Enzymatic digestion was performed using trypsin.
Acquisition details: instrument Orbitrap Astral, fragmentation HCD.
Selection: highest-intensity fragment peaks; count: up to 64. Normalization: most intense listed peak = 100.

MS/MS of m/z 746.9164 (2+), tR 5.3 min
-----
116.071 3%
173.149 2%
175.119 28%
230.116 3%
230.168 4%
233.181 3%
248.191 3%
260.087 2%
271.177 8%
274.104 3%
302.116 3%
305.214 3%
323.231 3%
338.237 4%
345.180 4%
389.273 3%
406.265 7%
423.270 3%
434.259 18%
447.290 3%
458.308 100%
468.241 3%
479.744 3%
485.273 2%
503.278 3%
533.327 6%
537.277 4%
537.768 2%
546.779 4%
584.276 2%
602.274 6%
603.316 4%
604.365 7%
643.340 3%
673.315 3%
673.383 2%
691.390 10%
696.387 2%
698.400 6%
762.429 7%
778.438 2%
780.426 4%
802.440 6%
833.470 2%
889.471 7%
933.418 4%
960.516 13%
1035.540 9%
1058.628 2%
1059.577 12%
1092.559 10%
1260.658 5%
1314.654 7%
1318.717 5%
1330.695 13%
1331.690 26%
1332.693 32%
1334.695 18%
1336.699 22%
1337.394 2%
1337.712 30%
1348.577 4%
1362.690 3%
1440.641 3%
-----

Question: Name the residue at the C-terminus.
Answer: Arginine (R)

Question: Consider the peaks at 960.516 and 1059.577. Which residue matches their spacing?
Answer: Observed 99.061, residue mass 99.068, matched to valine (V).

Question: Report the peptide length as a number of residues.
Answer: It has 12 residues.

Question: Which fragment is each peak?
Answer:
y1	175.119
y4	458.308
y8	802.440
y9	889.471
y10	960.516
y11	1059.577
b1	434.259
b2	533.327
b3	604.365
b4	691.390
b5	762.429
b6	833.470
b8	1035.540
b9	1092.559
b11	1318.717
y2-17	271.177
y6-17	643.340
b4-18	673.383
a1	406.265
int SDG	260.087
int ASD	274.104
tag ion	305.214

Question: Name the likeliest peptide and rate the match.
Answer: (+304.21)-EVASAASDGLLR
Assignment confidence: 0.99
Next best: none

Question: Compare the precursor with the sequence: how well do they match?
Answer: With a calculated m/z of 746.9182, the error comes to -2.4 ppm.